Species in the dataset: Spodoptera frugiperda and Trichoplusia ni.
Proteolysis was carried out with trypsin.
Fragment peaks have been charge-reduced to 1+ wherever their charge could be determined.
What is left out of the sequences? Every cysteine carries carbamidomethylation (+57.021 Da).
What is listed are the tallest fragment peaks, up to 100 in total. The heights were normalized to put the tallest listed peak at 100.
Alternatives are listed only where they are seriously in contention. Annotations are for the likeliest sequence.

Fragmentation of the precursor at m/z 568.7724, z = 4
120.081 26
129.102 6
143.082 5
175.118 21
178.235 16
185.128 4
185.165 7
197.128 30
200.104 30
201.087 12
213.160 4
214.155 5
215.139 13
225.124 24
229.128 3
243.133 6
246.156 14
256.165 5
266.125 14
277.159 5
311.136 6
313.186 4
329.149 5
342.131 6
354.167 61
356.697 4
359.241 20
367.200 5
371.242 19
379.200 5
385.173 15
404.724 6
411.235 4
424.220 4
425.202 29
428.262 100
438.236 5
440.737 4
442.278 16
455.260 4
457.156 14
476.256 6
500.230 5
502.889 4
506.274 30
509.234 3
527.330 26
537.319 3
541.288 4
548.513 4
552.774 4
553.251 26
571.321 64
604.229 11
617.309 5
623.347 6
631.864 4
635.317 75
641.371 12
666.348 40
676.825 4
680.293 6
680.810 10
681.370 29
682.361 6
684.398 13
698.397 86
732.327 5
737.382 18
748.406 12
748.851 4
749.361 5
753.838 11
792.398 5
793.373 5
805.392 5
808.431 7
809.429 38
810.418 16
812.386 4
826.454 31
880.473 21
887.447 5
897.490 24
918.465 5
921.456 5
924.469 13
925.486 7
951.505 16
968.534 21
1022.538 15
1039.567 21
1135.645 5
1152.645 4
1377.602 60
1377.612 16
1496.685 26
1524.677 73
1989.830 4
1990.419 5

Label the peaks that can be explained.
y1 +R	175.118
y2 +A	246.156
y3 +I	359.241
y4 +M(+15.99)	506.274
y5 +E	635.317
y6 +L	748.406
b2 +HQ	266.125
b8	921.456
b12	1377.602
b13 +F	1524.677
y2-NH3	229.128
y4-CH4SO	442.278
y5-CH4SO	571.321
y5-H2O	617.309
b3-H2O	385.173
b12-H2O^2	680.293
b13-H2O^2	753.838
a13	1496.685
prec-CH4SO^4	552.774
int. PED	342.131
int. PEDD	457.156
int. PEDDF	604.229
Imm-F	120.081

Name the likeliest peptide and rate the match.
1. HQHTTSTKPEDDFLEM(+15.99)IAR (confident)

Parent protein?
G-protein-signaling modulator 2 (LOC113504072, A0A7E5WP89, Trichoplusia ni), residues 540 to 558.